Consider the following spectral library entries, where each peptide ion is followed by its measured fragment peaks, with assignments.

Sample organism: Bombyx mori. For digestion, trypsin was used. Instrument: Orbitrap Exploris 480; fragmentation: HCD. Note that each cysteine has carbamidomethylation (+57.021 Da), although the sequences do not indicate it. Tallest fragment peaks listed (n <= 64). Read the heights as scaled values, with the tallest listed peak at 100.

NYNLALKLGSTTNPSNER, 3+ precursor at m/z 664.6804
-----
{172.073, 10.40}
{173.072, 11.35}
{173.130, 7.06}
{174.057, 6.30}
{175.120, 36.18} <y1>
{185.130, 7.65} <int(LA)>
{185.165, 5.76}
{191.083, 21.68}
{200.141, 12.17} <int(NL-CO)>
{228.136, 24.34} <int(NL)>
{233.094, 19.91}
{242.188, 14.33} <int(LK)>
{244.167, 25.93}
{250.120, 100.00} <a2>
{261.089, 13.90} <b2-NH3>
{262.154, 11.14}
{267.113, 13.51}
{278.116, 51.95} <b2>
{299.174, 24.35} <int(NLA)>
{301.650, 21.02} <y5^2>
{338.127, 6.87}
{341.646, 10.14}
{375.135, 8.53} <b3-NH3>
{375.238, 20.36}
{392.159, 22.57} <b3>
{401.182, 6.54} <y3-NH3>
{412.259, 5.95} <int(NLAL)>
{426.311, 7.55} <int(LALK)>
{464.171, 5.72}
{469.778, 48.41}
{481.196, 5.80}
{488.322, 18.40}
{505.242, 18.53} <b4>
{509.192, 6.10}
{523.191, 7.04}
{559.359, 35.42}
{561.293, 11.15}
{569.808, 17.83}
{585.268, 7.62} <y5-NH3>
{589.310, 5.71}
{597.820, 43.63}
{602.294, 94.97} <y5>
{638.217, 5.80}
{646.340, 5.83}
{646.830, 10.09}
{652.339, 17.04} <y12^2>
{655.339, 30.79}
{672.447, 52.88}
{708.877, 6.98} <y13^2>
{716.337, 28.83} <y6>
{744.401, 9.48} <b14^2>
{777.426, 5.78}
{800.954, 5.80}
{801.489, 76.76}
{817.384, 19.34} <y7>
{857.963, 9.00} <y16^2>
{918.433, 13.01} <y8>
{938.549, 44.26}
{944.494, 7.60}
{1005.466, 14.81} <y9>
{1062.488, 70.56} <y10>
{1175.575, 53.96} <y11>
{1303.669, 13.78} <y12>
{1416.750, 5.70} <y13>
-----
ID confidence: 0.99